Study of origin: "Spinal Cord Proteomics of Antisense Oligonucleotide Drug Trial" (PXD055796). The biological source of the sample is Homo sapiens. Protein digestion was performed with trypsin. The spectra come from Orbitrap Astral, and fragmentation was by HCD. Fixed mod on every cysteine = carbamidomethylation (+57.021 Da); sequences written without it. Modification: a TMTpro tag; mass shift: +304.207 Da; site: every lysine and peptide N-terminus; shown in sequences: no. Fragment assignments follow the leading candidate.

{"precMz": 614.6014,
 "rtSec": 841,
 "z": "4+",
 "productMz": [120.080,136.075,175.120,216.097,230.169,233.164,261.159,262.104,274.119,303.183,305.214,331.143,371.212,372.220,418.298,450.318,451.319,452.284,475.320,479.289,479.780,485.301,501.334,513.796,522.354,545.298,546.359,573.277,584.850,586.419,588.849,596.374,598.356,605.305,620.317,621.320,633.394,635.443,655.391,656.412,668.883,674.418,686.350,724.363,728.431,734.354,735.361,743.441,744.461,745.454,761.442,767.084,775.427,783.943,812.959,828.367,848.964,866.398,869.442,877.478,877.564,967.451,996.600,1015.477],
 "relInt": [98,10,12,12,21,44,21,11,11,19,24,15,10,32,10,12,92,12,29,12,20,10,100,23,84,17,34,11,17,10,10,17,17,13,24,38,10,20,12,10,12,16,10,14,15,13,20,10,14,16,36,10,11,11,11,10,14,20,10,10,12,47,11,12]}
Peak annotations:
| m/z | ion |
|---|---|
| 451.319 | y1 |
| 522.354 | y2 |
| 635.443 | y3 |
| 877.564 | y5 |
| 475.320 | b2 |
| 546.359 | b3 |
| 633.394 | b4 |
| 761.442 | b5 |
| 743.441 | b5-H2O |
| 331.143 | int CLG |
| 305.214 | tag ion |
Sequence: VAASQLTCLGCLELIAK
Chance of being right: 99%
Modifications: only the fixed ones
Monoisotopic mass: 2454.3835 Da
Mass error: -2.9 ppm
Bond coverage: 8 of 16
Taxon: Homo sapiens
Measured neutral mass: 2454.376 Da